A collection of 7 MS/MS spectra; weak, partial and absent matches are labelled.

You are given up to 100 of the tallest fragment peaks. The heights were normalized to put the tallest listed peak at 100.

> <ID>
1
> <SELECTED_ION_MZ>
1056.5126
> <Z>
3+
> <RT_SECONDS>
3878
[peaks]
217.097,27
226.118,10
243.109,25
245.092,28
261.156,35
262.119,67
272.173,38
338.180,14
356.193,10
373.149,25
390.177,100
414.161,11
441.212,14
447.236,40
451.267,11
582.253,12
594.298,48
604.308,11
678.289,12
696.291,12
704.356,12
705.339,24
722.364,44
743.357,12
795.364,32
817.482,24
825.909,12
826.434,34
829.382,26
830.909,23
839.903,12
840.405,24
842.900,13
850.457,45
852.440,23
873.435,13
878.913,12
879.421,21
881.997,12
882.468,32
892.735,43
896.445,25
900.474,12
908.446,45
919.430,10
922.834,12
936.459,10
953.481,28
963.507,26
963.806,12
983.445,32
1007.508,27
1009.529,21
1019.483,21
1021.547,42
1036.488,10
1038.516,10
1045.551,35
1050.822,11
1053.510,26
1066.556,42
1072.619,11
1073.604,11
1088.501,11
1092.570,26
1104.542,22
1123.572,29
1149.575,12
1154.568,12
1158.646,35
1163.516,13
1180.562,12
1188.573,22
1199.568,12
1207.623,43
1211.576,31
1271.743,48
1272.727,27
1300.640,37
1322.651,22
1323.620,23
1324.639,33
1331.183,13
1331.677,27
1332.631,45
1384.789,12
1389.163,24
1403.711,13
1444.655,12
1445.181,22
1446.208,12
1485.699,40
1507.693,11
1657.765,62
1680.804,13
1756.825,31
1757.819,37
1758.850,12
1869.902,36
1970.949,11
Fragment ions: b2-NH3 at 245.092, y2 at 261.156, b2 at 262.119, int. VTH at 338.180, int. NQL at 356.193, b3-NH3 at 373.149, b3 at 390.177, y3 at 447.236, int. THVI at 451.267, y4 at 594.298, y9++ at 604.308, y5-NH3 at 705.339, y5 at 722.364, y11++ at 743.357, y13++ at 829.382, y6 at 850.457, y14++ at 878.913, y14++ M+1 at 879.421, y17++ at 1053.510, y8 at 1092.570, y9 at 1207.623, y10 at 1322.651, y22-H2O++ at 1323.620, y22++ at 1332.631, y23++ at 1389.163, b24-NH3++ at 1445.181, y11 at 1485.699, y13 at 1657.765, y14 at 1756.825, y14 M+1 at 1757.819, y15 at 1869.902
Assignment: FNQLNEDVTHVIVGDYDDELKQFWNK as its M+1 isotope 99%
Protein's organism: Homo sapiens

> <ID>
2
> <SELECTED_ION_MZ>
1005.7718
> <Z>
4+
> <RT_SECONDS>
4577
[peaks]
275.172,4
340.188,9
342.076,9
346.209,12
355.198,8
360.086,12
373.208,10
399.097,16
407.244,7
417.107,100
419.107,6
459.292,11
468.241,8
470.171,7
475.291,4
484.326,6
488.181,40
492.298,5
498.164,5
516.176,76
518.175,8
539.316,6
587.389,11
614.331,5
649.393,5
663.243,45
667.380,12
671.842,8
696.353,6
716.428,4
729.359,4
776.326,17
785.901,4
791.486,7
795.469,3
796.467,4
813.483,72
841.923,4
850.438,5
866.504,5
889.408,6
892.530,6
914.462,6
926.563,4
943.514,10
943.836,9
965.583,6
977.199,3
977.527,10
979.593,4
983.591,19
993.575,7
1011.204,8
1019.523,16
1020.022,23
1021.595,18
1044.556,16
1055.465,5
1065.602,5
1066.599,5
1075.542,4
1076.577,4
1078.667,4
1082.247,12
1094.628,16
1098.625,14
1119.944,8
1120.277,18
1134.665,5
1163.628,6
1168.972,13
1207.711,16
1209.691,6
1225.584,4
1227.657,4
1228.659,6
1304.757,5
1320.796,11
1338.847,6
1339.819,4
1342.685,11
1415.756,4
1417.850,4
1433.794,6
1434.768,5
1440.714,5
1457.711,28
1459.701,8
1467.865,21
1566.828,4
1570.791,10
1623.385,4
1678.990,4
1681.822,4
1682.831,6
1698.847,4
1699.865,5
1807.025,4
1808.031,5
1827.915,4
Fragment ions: y2 at 275.172, int. EPL at 340.188, b3-H2O at 342.076, y3 at 346.209, int. PEK at 355.198, b3 at 360.086, b4-H2O at 399.097, y7++ at 407.244, b4 at 417.107, y4 at 459.292, int. FLLT at 475.291, a5 at 488.181, y9++ at 492.298, b5-H2O at 498.164, b5 at 516.176, int. PEKLA at 539.316, y5 at 587.389, y11++ at 614.331, b6 at 663.243, int. PEKLAQ at 667.380, y12++ at 671.842, int. PLEQLD at 696.353, y6 at 716.428, y13++ at 729.359, b7 at 776.326, y14++ at 785.901, y7-H2O at 795.469, y7-NH3 at 796.467, y7 at 813.483, b8 at 889.408, y16++ at 914.462, y8 at 926.563, y25+++ at 943.514, y9-H2O at 965.583, y26+++ at 977.199, y26+++ M+1 at 977.527, y9 at 983.591, y18++ at 1019.523, y18++ M+1 at 1020.022, y28+++ at 1044.556, y19-NH3++ at 1075.542, y29+++ at 1082.247, y10 at 1098.625, y30+++ at 1119.944, y30+++ M+1 at 1120.277, y31+++ at 1168.972, y11 at 1227.657, y11 M+1 at 1228.659, y12 at 1342.685, y13 at 1457.711, y14 at 1570.791, y15-NH3 at 1681.822, y15-NH3 M+1 at 1682.831, y15 at 1698.847, y15 M+1 at 1699.865, y16 at 1827.915
Assignment: C[Pyro-carbamidomethyl]SEGVFLLTTTPRPVIVEPLEQLDDEDGLPEKLAQK 70%

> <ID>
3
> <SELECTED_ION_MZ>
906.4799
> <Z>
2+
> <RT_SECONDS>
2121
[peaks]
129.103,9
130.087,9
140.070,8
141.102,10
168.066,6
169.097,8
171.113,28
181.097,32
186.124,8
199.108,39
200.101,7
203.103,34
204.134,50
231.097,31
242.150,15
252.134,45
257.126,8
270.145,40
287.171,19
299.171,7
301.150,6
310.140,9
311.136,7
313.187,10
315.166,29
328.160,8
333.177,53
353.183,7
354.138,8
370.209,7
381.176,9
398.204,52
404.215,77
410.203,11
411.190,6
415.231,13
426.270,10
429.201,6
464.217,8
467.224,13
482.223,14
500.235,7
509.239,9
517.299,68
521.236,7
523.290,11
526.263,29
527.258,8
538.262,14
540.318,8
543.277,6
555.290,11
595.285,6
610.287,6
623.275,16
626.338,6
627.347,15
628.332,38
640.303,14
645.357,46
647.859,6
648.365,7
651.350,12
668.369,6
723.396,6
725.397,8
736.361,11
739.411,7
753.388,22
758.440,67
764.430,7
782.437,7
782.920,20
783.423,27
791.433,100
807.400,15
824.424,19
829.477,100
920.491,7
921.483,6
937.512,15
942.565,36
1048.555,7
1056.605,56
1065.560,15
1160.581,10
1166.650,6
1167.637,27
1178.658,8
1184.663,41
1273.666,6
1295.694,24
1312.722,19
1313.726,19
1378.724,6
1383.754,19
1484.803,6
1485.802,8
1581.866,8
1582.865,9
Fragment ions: int. PT-CO at 171.113, int. PT-H2O at 181.097, y1-H2O at 186.124, int. PT at 199.108, int. AQ at 200.101, a2 at 203.103, y1 at 204.134, b2 at 231.097, int. LQ at 242.150, int. PTA-H2O at 252.134, int. QQ at 257.126, int. PTA at 270.145, int. NLA at 299.171, int. TAQ at 301.150, b3-H2O at 310.140, int. ALQ at 313.187, y2-H2O at 315.166, int. AQQ at 328.160, y2 at 333.177, int. PTAQ at 398.204, y3 at 404.215, b4-H2O at 411.190, int. LALQ at 426.270, b4 at 429.201, b5-H2O at 482.223, b5 at 500.235, y4 at 517.299, int. PTAQQ at 526.263, b6-H2O at 610.287, y5-H2O at 627.347, y5-NH3 at 628.332, int. PTAQQN at 640.303, y5 at 645.357, y11-H2O++ at 647.859, y11-H2O++ M+1 at 648.365, y6 at 758.440, y14-NH3++ at 782.920, y14-NH3++ M+1 at 783.423, y14++ at 791.433, y7 at 829.477, y8 at 942.565, y9 at 1056.605, y10-H2O at 1166.650, y10-NH3 at 1167.637, y10 at 1184.663, y11-NH3 at 1295.694, y11 at 1312.722, y11 M+1 at 1313.726, y12 at 1383.754, y13 at 1484.803, y13 M+1 at 1485.802, y14 at 1581.866, y14 M+1 at 1582.865
Assignment: TEPTAQQNLALQLAEK[Carbamidomethyl] 55% / TEPTAQQNLALQLAE[Carbamidomethyl]K 15%

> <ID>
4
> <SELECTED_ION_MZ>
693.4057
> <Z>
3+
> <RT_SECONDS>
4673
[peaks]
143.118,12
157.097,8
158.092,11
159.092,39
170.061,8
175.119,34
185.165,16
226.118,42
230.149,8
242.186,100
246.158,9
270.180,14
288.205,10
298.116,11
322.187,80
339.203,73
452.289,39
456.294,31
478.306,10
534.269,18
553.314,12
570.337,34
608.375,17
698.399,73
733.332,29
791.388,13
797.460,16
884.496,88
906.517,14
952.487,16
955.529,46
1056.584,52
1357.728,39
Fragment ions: b1 at 157.097, y1-NH3 at 158.092, y1 at 175.119, int. PQ at 226.118, a2 at 242.186, b2 at 270.180, y2 at 288.205, int. LPQ at 339.203, int. LPQL at 452.289, y4 at 456.294, y5-NH3 at 553.314, y5 at 570.337, b5 at 608.375, y6 at 698.399, y7 at 797.460, y8 at 884.496, y9 at 955.529, y10 at 1056.584, y13 at 1357.728
Assignment: [Carbamidomethyl]-VLPQLISTITASVQNPALR 80%

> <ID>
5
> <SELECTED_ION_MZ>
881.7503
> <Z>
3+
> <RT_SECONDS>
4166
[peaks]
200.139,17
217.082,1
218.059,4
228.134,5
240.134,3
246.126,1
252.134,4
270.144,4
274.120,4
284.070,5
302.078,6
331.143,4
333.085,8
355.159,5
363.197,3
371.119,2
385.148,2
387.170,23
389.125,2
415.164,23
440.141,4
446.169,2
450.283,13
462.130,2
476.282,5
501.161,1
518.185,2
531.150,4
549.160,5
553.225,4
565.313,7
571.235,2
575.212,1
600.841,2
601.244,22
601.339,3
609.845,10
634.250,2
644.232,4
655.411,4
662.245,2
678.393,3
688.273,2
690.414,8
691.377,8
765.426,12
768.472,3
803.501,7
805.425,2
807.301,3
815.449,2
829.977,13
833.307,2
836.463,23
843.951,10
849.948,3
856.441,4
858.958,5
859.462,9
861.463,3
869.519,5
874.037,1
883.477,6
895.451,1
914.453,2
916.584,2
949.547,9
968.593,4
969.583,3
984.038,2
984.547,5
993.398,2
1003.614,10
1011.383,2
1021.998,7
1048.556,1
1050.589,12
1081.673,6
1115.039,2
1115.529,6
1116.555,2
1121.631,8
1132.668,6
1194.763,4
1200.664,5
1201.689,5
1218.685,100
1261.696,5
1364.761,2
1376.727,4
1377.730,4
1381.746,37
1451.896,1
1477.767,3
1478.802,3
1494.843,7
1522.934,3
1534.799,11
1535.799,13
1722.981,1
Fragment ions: int. SE at 217.082, int. GC[Carbamidomethyl] at 218.059, int. PAT-H2O at 252.134, int. PAT at 270.144, int. WS at 274.120, b3-H2O at 284.070, b3 at 302.078, int. GC[Carbamidomethyl]I at 331.143, int. DGC[Carbamidomethyl] at 333.085, a4 at 387.170, b4 at 415.164, int. DGC[Carbamidomethyl]I at 446.169, y3 at 450.283, int. EDGC[Carbamidomethyl] at 462.130, int. WSED at 518.185, y4 at 565.313, y11-H2O++ at 600.841, b5 at 601.244, y11++ at 609.845, y5 at 678.393, b6 at 688.273, y12++ at 691.377, y6 at 765.426, y7 at 836.463, y15++ at 856.441, y8 at 949.547, y18++ at 1021.998, y9 at 1050.589, y19++ at 1115.039, y10 at 1121.631, y11-H2O at 1200.664, y11 at 1218.685, y12 at 1381.746, y13 at 1494.843
Assignment: C[Pyro-carbamidomethyl]SAIWSEDGC[Carbamidomethyl]IYPATIASIDFKR 70%

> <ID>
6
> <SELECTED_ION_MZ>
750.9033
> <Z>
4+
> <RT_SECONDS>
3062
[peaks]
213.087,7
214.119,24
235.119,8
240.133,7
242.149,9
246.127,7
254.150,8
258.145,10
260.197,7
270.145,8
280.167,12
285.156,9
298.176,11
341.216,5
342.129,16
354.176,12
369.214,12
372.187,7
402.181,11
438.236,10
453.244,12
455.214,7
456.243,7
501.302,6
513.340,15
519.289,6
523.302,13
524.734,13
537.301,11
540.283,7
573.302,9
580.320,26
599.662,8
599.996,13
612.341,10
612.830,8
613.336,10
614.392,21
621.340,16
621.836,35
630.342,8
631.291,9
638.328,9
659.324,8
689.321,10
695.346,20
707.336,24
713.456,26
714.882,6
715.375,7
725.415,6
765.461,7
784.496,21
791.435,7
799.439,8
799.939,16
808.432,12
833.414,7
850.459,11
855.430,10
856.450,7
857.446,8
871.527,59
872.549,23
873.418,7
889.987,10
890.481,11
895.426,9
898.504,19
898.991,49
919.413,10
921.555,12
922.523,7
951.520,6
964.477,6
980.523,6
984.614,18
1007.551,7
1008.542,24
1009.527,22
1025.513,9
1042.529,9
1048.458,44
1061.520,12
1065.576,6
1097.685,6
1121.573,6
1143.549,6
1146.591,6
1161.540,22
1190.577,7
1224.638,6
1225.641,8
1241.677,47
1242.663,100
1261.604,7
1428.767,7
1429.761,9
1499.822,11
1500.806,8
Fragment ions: b2 at 214.119, int. VAS-H2O at 240.133, int. VAS at 258.145, int. PTV-H2O at 280.167, b3 at 285.156, int. PTV at 298.176, int. IIN at 341.216, b4-H2O at 354.176, int. PTVA at 369.214, b4 at 372.187, int. C[Carbamidomethyl]LQ at 402.181, b5-H2O at 453.244, int. PTVAS at 456.243, y3 at 523.302, y4 at 580.320, y10-H2O++ at 612.341, y10-NH3++ at 612.830, y10-NH3++ M+1 at 613.336, y10++ at 621.340, b6 at 631.291, y14++ at 799.439, y16-NH3++ at 889.987, y16++ at 898.504, y8 at 1007.551, y18++ at 1008.542, b10-NH3 at 1025.513, b10 at 1042.529, y10-NH3 at 1224.638, y10-NH3 M+1 at 1225.641, y10 at 1241.677
Assignment: NVASVC[Carbamidomethyl]LQIGYPTVASVPHSIINGYK[Carbamidomethyl]R 35%

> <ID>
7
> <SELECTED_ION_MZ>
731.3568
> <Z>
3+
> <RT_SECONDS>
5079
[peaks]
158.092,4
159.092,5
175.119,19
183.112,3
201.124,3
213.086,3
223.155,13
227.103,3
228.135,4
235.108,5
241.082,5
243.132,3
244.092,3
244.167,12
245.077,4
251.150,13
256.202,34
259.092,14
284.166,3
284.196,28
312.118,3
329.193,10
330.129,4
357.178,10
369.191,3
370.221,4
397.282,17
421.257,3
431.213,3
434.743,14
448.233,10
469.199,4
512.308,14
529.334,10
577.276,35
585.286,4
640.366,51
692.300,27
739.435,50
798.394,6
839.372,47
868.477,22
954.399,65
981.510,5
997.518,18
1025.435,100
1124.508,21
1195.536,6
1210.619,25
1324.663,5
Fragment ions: y1-NH3 at 158.092, y1 at 175.119, int. QV at 228.135, int. EE-H2O at 241.082, int. DQ at 244.092, int. DE at 245.077, a2 at 256.202, int. EE at 259.092, b2 at 284.196, int. EEA-H2O at 312.118, int. EEA at 330.129, int. LDQ at 357.178, b3 at 397.282, y3 at 448.233, b4 at 512.308, y4 at 577.276, b5 at 640.366, y5 at 692.300, b6 at 739.435, y6 at 839.372, b7 at 868.477, y7 at 954.399, b8 at 997.518, y8 at 1025.435, y9 at 1124.508, y10 at 1195.536
Assignment: [Carbamidomethyl]-ILLDQVEEAVADFDEC[Carbamidomethyl]IR 75%

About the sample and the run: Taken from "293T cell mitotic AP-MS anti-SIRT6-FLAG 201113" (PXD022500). This sample is of Homo sapiens origin. Protein cleavage by trypsin. The fragmentation method was HCD, and the measurements were made on Q Exactive HF.